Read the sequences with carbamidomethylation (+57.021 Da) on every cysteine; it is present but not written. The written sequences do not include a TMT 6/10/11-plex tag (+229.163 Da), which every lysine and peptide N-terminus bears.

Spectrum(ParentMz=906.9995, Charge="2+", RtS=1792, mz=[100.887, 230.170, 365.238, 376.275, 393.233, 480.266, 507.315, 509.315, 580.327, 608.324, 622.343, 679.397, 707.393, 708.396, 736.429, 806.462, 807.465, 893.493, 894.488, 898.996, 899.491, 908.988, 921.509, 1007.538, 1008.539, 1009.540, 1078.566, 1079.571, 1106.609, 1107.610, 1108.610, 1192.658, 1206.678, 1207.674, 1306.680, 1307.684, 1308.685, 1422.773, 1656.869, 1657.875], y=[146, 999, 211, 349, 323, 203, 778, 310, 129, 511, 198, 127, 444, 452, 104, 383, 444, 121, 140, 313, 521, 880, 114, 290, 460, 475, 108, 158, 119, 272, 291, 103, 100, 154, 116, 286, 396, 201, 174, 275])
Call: YSQVVSNALDMK (very strong)
Precursor mass error: -0.7 ppm
Matched intensity: 44%
Order taken from the database: none
Labelled peaks: 230.170: tag ion, 365.238: a1+, 376.275: y1+, 393.233: b1+, 480.266: b2+, 507.315: y2+, 580.327: a3+, 608.324: b3+, 622.343: y3+, 679.397: a4+, 707.393: b4+, 806.462: b5+, 893.493: b6+, 1007.538: b7+, 1078.566: b8+, 1106.609: y8+, 1306.680: b10+

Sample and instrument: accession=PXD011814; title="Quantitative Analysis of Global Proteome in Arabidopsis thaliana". Organism: Arabidopsis thaliana. The sample: material: seedling. The digesting enzyme was trypsin. How were the spectra acquired? On Q Exactive, using HCD.